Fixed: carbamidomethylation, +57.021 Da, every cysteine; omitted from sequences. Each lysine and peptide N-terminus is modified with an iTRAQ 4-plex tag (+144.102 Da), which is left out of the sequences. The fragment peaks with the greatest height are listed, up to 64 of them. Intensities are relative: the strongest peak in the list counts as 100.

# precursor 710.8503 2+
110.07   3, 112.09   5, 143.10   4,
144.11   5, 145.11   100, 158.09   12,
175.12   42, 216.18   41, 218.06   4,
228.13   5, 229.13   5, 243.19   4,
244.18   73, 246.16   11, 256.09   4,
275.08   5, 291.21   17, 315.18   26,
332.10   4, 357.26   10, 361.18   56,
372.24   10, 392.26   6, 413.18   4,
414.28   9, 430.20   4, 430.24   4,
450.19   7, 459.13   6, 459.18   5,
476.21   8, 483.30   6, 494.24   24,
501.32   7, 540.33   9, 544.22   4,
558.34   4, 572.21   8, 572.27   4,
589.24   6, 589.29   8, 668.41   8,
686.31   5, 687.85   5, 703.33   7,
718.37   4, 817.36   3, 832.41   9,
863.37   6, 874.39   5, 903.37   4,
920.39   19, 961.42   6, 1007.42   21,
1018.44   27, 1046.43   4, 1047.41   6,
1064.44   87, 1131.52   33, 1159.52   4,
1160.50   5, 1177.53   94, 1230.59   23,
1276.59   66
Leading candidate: VIGSGCNLDS(fo)AR (90%)
Modifications: formylation on S10
Elemental formula: C54[13C]3H97N18[15N]O21S
Error: -2.6 ppm
Matched intensity: 69%
Bonds covered: 11 of 11
Residues the ladder does not order: none
Peak annotations:
145.11,intact tag
1177.53,y11+
1064.44,y10+
244.18,b1+
361.18,y3+
175.12,y1+
216.18,a1+
1007.42,y9+
920.39,y8+
158.09,y1-NH3+
246.16,y2+
357.26,b2+
414.28,b3+
832.41,b7+
540.33,b5-H2O+
476.21,y4+
589.29,y5+
501.32,b4+
703.33,y6+
1047.41,y10-NH3+
863.37,y7+
483.30,b4-H2O+
112.09,imm R-NH3
686.31,y6-NH3+
228.13,int. NL
1160.50,y11-NH3+
229.13,y2-NH3+
459.18,y4-NH3+
275.08,int. CN
718.37,b6+
1046.43,y10-H2O+
558.34,b5+
1159.52,y11-H2O+
218.06,int. GC
332.10,int. GCN
572.27,y5-NH3+
903.37,y8-NH3+

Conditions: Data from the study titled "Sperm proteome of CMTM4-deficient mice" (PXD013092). This one is from Mus musculus. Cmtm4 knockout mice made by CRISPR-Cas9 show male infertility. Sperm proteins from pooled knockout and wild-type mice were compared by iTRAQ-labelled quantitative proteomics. The sample: material: sperm; itraq mix: Cmtm4 knockout and wild type. For digestion, trypsin was used. Mass spectrometer used: Q Exactive.